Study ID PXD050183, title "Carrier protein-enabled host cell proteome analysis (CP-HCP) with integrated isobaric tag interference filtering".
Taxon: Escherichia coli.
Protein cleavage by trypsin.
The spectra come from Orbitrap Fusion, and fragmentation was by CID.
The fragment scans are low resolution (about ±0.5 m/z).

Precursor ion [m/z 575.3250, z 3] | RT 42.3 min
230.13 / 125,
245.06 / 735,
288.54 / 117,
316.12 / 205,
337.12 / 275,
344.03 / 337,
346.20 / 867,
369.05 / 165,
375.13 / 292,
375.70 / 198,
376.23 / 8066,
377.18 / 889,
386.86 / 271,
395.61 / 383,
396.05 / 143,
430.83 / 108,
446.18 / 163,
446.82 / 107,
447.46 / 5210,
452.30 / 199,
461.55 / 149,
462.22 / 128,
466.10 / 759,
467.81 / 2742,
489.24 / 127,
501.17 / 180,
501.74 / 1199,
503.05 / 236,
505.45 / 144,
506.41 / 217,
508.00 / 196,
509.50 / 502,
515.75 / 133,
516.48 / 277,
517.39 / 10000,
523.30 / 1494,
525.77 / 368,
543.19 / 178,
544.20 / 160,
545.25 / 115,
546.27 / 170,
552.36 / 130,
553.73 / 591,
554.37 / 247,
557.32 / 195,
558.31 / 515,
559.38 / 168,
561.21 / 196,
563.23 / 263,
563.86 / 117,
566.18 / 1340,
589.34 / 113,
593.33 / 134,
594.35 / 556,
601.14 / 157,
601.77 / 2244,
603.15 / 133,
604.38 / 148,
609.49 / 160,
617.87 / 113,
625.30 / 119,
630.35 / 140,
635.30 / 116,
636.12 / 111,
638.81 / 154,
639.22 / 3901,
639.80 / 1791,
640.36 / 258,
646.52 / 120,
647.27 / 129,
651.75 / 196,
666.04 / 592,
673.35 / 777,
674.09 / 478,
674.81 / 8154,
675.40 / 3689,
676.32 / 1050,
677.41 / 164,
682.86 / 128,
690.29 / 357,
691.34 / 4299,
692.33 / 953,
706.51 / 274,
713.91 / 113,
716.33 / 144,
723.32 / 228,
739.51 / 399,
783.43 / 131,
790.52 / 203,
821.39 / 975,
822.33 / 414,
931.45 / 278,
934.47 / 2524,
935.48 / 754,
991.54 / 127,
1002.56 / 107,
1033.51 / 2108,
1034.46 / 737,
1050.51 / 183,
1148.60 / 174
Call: (tmt)-LYEADLVDEAK(tmt)
Estimated confidence: 99%
Formula: C72[13C]8H128N14[15N]2O25
Share of listed intensity explained: 68%
Cleavages seen: 7 of 10
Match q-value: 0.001
Measured neutral mass: 1722.953 Da
Interpreted peaks: 376.23 is y1; 447.46 is y2; 691.34 is y4; 346.20 is y4^2+; 790.52 is y5; 395.61 is y5^2+; 506.41 is b2; 706.51 is b4; 821.39 is b5; 934.47 is b6; 467.81 is b6^2+; 1033.51 is b7; 517.39 is b7^2+; 639.22 is b9^2+; 674.81 is b10^2+; 558.31 is y3-H2O; 673.35 is y4-H2O; 566.18 is b8-H2O^2+ or b8-NH3^2+; 377.18 is y1 M+1; 559.38 is y3-H2O M+1; 692.33 is y4 M+1; 822.33 is b5 M+1; 935.48 is b6 M+1; 1034.46 is b7 M+1